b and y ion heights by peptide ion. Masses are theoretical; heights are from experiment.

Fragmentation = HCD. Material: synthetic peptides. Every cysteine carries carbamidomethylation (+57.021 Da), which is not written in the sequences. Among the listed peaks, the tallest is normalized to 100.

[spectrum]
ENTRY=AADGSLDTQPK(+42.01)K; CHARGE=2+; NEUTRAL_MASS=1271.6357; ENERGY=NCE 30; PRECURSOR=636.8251
# mz|rel_int|ion
143.081|30|b2+
147.113|24|y1+
258.108|18|b3+
315.130|6|b4+
317.218|7|y2+
402.162|7|b5+
414.271|100|y3+
515.246|2|b6+
542.330|5|y4+
565.788|2|y10++
630.273|2|b7+
643.377|24|y5+
731.321|2|b8+
758.404|57|y6+
859.379|2|b9+
871.488|36|y7+
958.520|17|y8+
1015.542|27|y9+
1130.569|29|y10+

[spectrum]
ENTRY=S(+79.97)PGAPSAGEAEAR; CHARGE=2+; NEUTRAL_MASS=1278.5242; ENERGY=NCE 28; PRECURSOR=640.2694
# mz|rel_int|ion
246.156|4|y2+
265.058|11|b2+
322.080|15|b3+
393.117|12|b4+
444.215|24|y9++
446.236|3|y4+
479.733|21|y10++
556.770|5|y12++
575.278|1|y5+
632.300|7|y6+
703.337|5|y7+
790.369|6|y8+
887.422|100|y9+
958.459|17|y10+
1015.480|3|y11+

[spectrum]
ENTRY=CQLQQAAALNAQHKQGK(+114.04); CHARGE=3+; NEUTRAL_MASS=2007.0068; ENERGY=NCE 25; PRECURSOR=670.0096
# mz|rel_int|ion
261.156|4|y1+
289.096|58|b2+
318.177|7|y2+
402.181|26|b3+
455.746|2|y7++
512.768|4|y8++
530.239|8|b4+
569.310|6|y9++
574.331|7|y4+
604.828|11|y10++
640.347|18|y11++
675.865|35|y12++
711.390|6|y5+
729.335|3|b6+
739.895|47|y13++
800.372|3|b7+
803.924|55|y14++
839.448|3|y6+
845.926|3|b15++
860.466|100|y15++
871.409|2|b8+
874.436|9|b16++
910.485|4|y7+
924.495|3|y16++
984.493|2|b9+
1024.528|9|y8+
1137.612|2|y9+

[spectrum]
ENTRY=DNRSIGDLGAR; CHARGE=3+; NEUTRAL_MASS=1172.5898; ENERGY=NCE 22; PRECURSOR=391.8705
# mz|rel_int|ion
175.119|5|y1+
208.634|13|y4++
230.077|3|b2+
237.109|4|b4++
246.156|7|y2+
266.148|2|y5++
293.651|2|b5++
294.659|3|y6++
303.178|100|y3+
322.162|2|b6++
379.675|11|b7++
386.178|4|b3+
416.262|39|y4+
436.217|3|b8++
472.767|7|y9++
473.210|32|b4+
529.789|2|y10++
531.289|19|y5+
586.294|23|b5+
588.310|66|y6+
643.316|14|b6+
701.394|1|y7+
758.343|51|b7+

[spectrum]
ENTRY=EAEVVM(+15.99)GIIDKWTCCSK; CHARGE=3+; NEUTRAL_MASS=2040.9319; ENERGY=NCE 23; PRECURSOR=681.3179
# mz|rel_int|ion
147.113|3|y1+
201.087|7|b2+
330.130|6|b3+
429.198|3|b4+
485.218|2|y7++
542.731|5|y8++
554.206|2|y4+
599.273|13|y9++
655.254|3|y5+
655.815|3|y10++
684.326|42|y11++
757.844|66|y12++
807.378|100|y13++
841.333|2|y6+
856.912|26|y14++
921.433|21|y15++
956.952|3|y16++
969.428|2|y7+
1084.455|1|y8+
1197.539|2|y9+